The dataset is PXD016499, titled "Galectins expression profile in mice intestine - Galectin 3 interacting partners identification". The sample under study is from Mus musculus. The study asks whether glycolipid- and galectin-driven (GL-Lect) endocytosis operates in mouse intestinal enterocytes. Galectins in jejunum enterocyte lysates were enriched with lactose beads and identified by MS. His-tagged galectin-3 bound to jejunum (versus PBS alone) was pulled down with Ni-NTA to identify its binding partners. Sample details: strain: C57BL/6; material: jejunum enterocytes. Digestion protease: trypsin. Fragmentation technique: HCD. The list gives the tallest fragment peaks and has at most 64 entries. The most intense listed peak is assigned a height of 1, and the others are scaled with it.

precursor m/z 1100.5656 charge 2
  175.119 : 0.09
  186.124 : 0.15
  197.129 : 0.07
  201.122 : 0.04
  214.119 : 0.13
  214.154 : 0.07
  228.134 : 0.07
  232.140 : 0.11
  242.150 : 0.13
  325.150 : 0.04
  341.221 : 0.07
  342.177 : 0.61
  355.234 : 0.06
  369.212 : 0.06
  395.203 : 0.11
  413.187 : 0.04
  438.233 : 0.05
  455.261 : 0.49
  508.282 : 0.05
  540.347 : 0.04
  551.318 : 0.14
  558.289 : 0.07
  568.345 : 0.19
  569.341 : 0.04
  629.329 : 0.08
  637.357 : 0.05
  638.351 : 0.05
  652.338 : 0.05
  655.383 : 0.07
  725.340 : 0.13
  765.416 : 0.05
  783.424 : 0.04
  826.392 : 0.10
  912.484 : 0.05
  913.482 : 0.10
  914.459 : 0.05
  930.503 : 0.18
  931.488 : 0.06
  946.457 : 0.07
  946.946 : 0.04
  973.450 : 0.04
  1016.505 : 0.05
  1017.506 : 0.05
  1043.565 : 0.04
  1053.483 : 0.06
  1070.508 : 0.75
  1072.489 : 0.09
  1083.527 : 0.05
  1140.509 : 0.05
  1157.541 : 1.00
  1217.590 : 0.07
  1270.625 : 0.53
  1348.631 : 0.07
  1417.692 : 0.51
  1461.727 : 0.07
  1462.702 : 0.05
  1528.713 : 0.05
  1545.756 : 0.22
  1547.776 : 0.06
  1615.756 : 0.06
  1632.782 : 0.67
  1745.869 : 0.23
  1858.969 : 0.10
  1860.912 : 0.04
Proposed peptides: {"NVQLLSQFISPFTGC[Carbamidomethyl]IYGR": "99%"}
Mods: carbamidomethylation on C15 | Elemental formula: C100H154N26O28S | Explained intensity: 83% | Bond coverage: 16 of 18 | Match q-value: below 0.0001 | Species: Mus musculus | Neutral mass: 2199.117 Da | Residues the ladder does not order: N1-V2, G14-C15
Ion assignments:
  175.119 : 0.09 [y1]
  186.124 : 0.15 [a2]
  197.129 : 0.07 [?]
  201.122 : 0.04 [int. LS]
  214.119 : 0.13 [b2]
  214.154 : 0.07 [int. QL-CO]
  228.134 : 0.07 [int. VQ]
  232.140 : 0.11 [y2]
  242.150 : 0.13 [int. QL]
  325.150 : 0.04 [b3-NH3]
  341.221 : 0.07 [int. VQL]
  342.177 : 0.61 [b3]
  355.234 : 0.06 [int. QLL]
  369.212 : 0.06 [?]
  395.203 : 0.11 [y3]
  413.187 : 0.04 [?]
  438.233 : 0.05 [b4-NH3]
  455.261 : 0.49 [b4]
  508.282 : 0.05 [y4]
  540.347 : 0.04 [a5]
  551.318 : 0.14 [b5-NH3]
  558.289 : 0.07 [?]
  568.345 : 0.19 [b5]
  569.341 : 0.04 [?]
  629.329 : 0.08 [?]
  637.357 : 0.05 [?]
  638.351 : 0.05 [b6-NH3]
  652.338 : 0.05 [?]
  655.383 : 0.07 [b6]
  725.340 : 0.13 [y6]
  765.416 : 0.05 [?]
  783.424 : 0.04 [?]
  826.392 : 0.10 [y7]
  912.484 : 0.05 [?]
  913.482 : 0.10 [b8-NH3]
  914.459 : 0.05 [?]
  930.503 : 0.18 [b8]
  931.488 : 0.06 [?]
  946.457 : 0.07 [?]
  946.946 : 0.04 [?]
  973.450 : 0.04 [y8]
  1016.505 : 0.05 [?]
  1017.506 : 0.05 [?]
  1043.565 : 0.04 [?]
  1053.483 : 0.06 [y9-NH3]
  1070.508 : 0.75 [y9]
  1072.489 : 0.09 [?]
  1083.527 : 0.05 [?]
  1140.509 : 0.05 [y10-NH3]
  1157.541 : 1.00 [y10]
  1217.590 : 0.07 [?]
  1270.625 : 0.53 [y11]
  1348.631 : 0.07 [?]
  1417.692 : 0.51 [y12]
  1461.727 : 0.07 [?]
  1462.702 : 0.05 [?]
  1528.713 : 0.05 [y13-NH3]
  1545.756 : 0.22 [y13]
  1547.776 : 0.06 [?]
  1615.756 : 0.06 [y14-NH3]
  1632.782 : 0.67 [y14]
  1745.869 : 0.23 [y15]
  1858.969 : 0.10 [?]
  1860.912 : 0.04 [?]